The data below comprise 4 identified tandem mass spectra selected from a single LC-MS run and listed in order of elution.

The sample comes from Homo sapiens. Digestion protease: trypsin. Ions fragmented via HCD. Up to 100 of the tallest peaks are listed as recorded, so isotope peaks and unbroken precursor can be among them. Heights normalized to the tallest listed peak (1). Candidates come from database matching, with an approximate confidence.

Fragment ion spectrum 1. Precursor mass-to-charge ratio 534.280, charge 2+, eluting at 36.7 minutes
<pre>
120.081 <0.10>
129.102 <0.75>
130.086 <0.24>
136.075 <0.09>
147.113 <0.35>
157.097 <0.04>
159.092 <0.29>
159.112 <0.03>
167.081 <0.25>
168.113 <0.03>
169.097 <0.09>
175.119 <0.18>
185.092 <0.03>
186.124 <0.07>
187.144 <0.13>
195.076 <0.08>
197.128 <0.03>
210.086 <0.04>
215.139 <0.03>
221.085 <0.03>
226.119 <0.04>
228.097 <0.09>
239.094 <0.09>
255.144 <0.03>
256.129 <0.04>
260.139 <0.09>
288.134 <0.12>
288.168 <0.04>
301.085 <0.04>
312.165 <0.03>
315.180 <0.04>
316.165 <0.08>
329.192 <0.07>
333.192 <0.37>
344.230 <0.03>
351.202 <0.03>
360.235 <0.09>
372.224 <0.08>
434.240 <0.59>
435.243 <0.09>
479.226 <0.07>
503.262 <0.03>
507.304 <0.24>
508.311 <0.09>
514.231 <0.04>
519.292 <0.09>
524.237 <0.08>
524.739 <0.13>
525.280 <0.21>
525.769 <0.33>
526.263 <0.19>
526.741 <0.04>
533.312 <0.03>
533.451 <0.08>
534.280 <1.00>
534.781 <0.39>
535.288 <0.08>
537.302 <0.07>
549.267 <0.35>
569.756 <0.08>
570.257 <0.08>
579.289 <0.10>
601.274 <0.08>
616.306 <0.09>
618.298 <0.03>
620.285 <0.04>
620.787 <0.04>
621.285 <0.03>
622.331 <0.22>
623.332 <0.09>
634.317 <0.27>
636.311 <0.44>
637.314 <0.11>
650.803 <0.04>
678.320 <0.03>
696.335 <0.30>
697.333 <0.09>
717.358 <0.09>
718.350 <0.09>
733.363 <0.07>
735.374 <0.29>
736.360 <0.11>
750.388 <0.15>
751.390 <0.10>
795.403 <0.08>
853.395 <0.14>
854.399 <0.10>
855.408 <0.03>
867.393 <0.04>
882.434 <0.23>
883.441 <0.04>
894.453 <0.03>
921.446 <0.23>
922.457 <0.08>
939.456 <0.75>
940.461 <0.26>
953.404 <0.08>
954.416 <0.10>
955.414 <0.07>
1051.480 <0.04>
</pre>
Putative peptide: KGSVFN(+0.98)TWK [firm]
Fragment annotation:
y1: 147.113
y2: 333.192
y3: 434.240
y4: 549.267
y5: 696.335
y6: 795.403
y7: 882.434
y8: 939.456
b2: 186.124
b4: 372.224
b5: 519.292
b6: 634.317
b7: 735.374
b8: 921.446
y1-H2O: 129.102
y1-NH3: 130.086
y2-H2O: 315.180
y2-NH3: 316.165
y5-H2O: 678.320
b2-H2O: 168.113
b2-NH3: 169.097
b3-H2O: 255.144
b3-NH3: 256.129
b6-H2O: 616.306
b7-H2O: 717.358
a4: 344.230
precursor-NH3^2+: 525.769
precursor^2+: 534.280
TW-CO internal: 260.139
TW internal: 288.134
imm F: 120.081
imm W: 159.092
y3 M+1: 435.243
precursor^2+ M+1: 534.781
precursor^2+ M+2: 535.288
y5 M+1: 697.333
y7 M+1: 883.441
b8 M+1: 922.457
y8 M+1: 940.461

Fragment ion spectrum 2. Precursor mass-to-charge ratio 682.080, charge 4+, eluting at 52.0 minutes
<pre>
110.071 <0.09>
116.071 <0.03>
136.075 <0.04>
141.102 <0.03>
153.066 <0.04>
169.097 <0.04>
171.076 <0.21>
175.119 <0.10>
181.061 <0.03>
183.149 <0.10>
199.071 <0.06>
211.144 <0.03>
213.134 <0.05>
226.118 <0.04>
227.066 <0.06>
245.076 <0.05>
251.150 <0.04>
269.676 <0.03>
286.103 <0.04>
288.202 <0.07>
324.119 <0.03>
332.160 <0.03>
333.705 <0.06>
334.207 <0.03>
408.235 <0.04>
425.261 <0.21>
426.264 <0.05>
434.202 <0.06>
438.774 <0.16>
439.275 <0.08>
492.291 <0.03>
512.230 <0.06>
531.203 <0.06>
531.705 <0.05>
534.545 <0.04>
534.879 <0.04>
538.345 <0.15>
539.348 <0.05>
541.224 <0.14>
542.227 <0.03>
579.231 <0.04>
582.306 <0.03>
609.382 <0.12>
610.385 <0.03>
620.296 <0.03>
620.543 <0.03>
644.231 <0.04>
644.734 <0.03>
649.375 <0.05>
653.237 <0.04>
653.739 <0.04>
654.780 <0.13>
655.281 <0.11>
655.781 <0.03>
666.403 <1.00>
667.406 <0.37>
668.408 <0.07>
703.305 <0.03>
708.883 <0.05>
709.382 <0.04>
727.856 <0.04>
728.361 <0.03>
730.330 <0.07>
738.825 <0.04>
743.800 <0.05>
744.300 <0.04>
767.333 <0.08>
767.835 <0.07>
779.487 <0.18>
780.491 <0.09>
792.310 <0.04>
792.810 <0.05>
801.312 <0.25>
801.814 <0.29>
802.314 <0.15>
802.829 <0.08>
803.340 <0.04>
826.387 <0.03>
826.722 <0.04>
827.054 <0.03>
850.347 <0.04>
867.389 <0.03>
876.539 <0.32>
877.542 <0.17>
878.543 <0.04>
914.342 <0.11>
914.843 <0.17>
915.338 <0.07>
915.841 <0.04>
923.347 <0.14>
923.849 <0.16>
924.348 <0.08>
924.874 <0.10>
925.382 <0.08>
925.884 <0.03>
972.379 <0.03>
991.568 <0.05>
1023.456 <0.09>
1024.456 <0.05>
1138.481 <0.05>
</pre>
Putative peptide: (+42.01)-EDPAYLHYYDPAGAEDPLGAIHLR [good]
Fragment annotation:
y1: 175.119
y2: 288.202
y3: 425.261
y3^2+: 213.134
y4: 538.345
y4^2+: 269.676
y5: 609.382
y6: 666.403
y6^2+: 333.705
y7: 779.487
y8: 876.539
y8^2+: 438.774
y9: 991.568
y14^2+: 708.883
y3-NH3: 408.235
y6-NH3: 649.375
PA-CO internal: 141.102
PA internal: 169.097
PL-CO internal: 183.149
PL internal: 211.144
PAG internal: 226.118
ED-H2O internal: 227.066
ED internal: 245.076
LH internal: 251.150
PAY internal: 332.160
PAGAED internal: 541.224
PAYLH internal: 582.306
imm H: 110.071
imm Y: 136.075
y6^2+ M+1: 334.207
y3 M+1: 426.264
y8^2+ M+1: 439.275
y4 M+1: 539.348
PAGAED internal M+1: 542.227
y5 M+1: 610.385
y6 M+1: 667.406
y6 M+2: 668.408
y14^2+ M+1: 709.382
y7 M+1: 780.491
y8 M+1: 877.542
y8 M+2: 878.543

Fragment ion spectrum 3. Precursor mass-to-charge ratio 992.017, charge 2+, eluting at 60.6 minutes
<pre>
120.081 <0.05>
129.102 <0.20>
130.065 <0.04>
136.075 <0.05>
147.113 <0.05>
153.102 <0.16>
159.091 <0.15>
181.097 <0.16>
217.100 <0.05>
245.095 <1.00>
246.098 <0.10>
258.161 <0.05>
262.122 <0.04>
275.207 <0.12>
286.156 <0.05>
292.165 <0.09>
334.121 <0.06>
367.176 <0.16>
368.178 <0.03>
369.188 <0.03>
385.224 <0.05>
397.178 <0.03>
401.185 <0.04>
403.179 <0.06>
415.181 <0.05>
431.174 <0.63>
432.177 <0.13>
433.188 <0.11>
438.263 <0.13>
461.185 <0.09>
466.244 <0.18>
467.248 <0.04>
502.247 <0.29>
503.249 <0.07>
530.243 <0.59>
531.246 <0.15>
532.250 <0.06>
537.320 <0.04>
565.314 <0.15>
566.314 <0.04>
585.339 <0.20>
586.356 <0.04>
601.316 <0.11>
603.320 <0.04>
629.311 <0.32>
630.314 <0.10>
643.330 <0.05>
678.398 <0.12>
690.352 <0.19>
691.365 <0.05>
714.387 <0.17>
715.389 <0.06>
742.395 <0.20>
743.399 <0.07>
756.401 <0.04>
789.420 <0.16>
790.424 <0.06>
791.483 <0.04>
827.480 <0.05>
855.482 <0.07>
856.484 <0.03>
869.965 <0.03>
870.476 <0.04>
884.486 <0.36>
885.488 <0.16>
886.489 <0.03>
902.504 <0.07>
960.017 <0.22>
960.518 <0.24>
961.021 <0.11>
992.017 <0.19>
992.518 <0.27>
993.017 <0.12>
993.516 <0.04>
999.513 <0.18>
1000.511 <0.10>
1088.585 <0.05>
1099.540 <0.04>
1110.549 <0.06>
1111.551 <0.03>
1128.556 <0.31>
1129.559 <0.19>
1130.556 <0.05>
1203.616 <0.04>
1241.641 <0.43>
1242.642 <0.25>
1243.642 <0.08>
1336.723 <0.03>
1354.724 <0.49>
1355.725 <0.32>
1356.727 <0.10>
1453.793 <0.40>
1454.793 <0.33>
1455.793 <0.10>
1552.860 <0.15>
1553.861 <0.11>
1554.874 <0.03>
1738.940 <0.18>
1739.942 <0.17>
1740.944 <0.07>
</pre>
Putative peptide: PM(+15.99)WVVLLEDGIEFYKK [firm]
Fragment annotation:
y1: 147.113
y2: 275.207
y4: 585.339
y5: 714.387
y7: 884.486
y8: 999.513
y9: 1128.556
y10: 1241.641
y11: 1354.724
y12: 1453.793
y13: 1552.860
y14: 1738.940
y14^2+: 869.965
b2: 245.095
b3: 431.174
b4: 530.243
b5: 629.311
b6: 742.395
b7: 855.482
b9: 1099.540
y1-H2O: 129.102
y9-H2O: 1110.549
y11-H2O: 1336.723
b2-CH4SO: 181.097
b3-CH4SO: 367.176
b4-CH4SO: 466.244
b5-CH4SO: 565.314
b6-CH4SO: 678.398
b7-CH4SO: 791.483
a2: 217.100
a3: 403.179
a4: 502.247
a5: 601.316
a7: 827.480
precursor-CH4SO^2+: 960.017
precursor^2+: 992.017
WV-CO internal: 258.161
WV internal: 286.156
YK internal: 292.165
M(+15.99)W internal: 334.121
WVV internal: 385.224
LEDG internal: 415.181
M(+15.99)WV internal: 433.188
imm F: 120.081
imm Y: 136.075
imm W: 159.091
b2 M+1: 246.098
b3-CH4SO M+1: 368.178
b3 M+1: 432.177
b4-CH4SO M+1: 467.248
a4 M+1: 503.249
b4 M+1: 531.246
b4 M+2: 532.250
b5-CH4SO M+1: 566.314
b5 M+1: 630.314
y5 M+1: 715.389
b6 M+1: 743.399
b7 M+1: 856.484
y7 M+1: 885.488
y7 M+2: 886.489
precursor-CH4SO^2+ M+1: 960.518
precursor-CH4SO^2+ M+2: 961.021
precursor^2+ M+1: 992.518
precursor^2+ M+2: 993.017
precursor^2+ M+3: 993.516
y8 M+1: 1000.511
y9-H2O M+1: 1111.551
y9 M+1: 1129.559
y9 M+2: 1130.556
y10 M+1: 1242.642
y10 M+2: 1243.642
y11 M+1: 1355.725
y11 M+2: 1356.727
y12 M+1: 1454.793
y12 M+2: 1455.793
y13 M+1: 1553.861
y13 M+2: 1554.874
y14 M+1: 1739.942
y14 M+2: 1740.944

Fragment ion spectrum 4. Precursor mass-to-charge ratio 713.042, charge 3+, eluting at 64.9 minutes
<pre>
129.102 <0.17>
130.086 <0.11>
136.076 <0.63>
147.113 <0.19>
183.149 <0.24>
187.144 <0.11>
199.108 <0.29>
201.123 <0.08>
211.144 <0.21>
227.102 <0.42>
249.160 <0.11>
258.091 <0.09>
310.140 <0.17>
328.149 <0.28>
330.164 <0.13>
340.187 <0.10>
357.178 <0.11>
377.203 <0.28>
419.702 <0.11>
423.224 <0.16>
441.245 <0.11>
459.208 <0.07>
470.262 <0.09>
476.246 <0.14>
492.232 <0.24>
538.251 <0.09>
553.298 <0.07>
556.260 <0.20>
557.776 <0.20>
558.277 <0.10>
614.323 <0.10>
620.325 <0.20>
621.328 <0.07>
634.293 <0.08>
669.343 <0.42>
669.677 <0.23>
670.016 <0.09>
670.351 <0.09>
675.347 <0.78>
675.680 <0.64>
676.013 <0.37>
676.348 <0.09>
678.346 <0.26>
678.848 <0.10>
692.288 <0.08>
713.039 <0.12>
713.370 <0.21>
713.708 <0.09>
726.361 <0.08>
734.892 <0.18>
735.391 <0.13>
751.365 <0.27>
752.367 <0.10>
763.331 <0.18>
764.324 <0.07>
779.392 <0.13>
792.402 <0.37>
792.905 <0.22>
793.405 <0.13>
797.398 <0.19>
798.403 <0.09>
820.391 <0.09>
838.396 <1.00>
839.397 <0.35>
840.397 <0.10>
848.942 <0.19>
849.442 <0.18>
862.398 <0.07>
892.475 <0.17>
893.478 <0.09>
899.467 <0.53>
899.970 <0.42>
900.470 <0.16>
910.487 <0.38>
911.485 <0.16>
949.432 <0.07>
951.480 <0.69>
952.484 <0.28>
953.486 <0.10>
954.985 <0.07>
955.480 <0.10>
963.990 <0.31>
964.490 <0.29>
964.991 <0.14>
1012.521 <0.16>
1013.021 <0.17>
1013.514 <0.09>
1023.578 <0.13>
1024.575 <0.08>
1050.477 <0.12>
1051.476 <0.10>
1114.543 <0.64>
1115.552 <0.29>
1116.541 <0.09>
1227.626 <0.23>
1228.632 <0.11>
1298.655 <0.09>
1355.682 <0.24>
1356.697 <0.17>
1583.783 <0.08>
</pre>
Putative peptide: LPETIDLGALYLSMKDTEK [firm]
Fragment annotation:
y1: 147.113
y3: 377.203
y4: 492.232
y5: 620.325
y6: 751.365
y7: 838.396
y7^2+: 419.702
y8: 951.480
y8^2+: 476.246
y9: 1114.543
y9^2+: 557.776
y10: 1227.626
y10^2+: 614.323
y11: 1298.655
y12: 1355.682
y12^2+: 678.346
y13^2+: 734.892
y14: 1583.783
y14^2+: 792.402
y15^2+: 848.942
y16^2+: 899.467
y17^2+: 963.990
y18^2+: 1012.521
y18^3+: 675.347
b2: 211.144
b3: 340.187
b6: 669.343
b9: 910.487
b10: 1023.578
y1-H2O: 129.102
y1-NH3: 130.086
y7-H2O: 820.391
y17-H2O^2+: 954.985
y17-NH3^2+: 955.480
b4-H2O: 423.224
b9-H2O: 892.475
a2: 183.149
precursor^3+: 713.039
PE-CO internal: 199.108
LS internal: 201.123
PE internal: 227.102
PET-H2O internal: 310.140
PET internal: 328.149
TID internal: 330.164
DLGA internal: 357.178
ETID internal: 459.208
PETID internal: 556.260
imm Y: 136.076
y9^2+ M+1: 558.277
y5 M+1: 621.328
b6 M+1: 670.351
y18^3+ M+1: 675.680
y18^3+ M+2: 676.013
y18^3+ M+3: 676.348
y12^2+ M+1: 678.848
precursor^3+ M+1: 713.370
precursor^3+ M+2: 713.708
y13^2+ M+1: 735.391
y6 M+1: 752.367
y14^2+ M+1: 792.905
y14^2+ M+2: 793.405
y7 M+1: 839.397
y7 M+2: 840.397
y15^2+ M+1: 849.442
b9-H2O M+1: 893.478
y16^2+ M+1: 899.970
y16^2+ M+2: 900.470
b9 M+1: 911.485
y8 M+1: 952.484
y8 M+2: 953.486
y17^2+ M+1: 964.490
y17^2+ M+2: 964.991
y18^2+ M+1: 1013.021
y18^2+ M+2: 1013.514
b10 M+1: 1024.575
y9 M+1: 1115.552
y10 M+1: 1228.632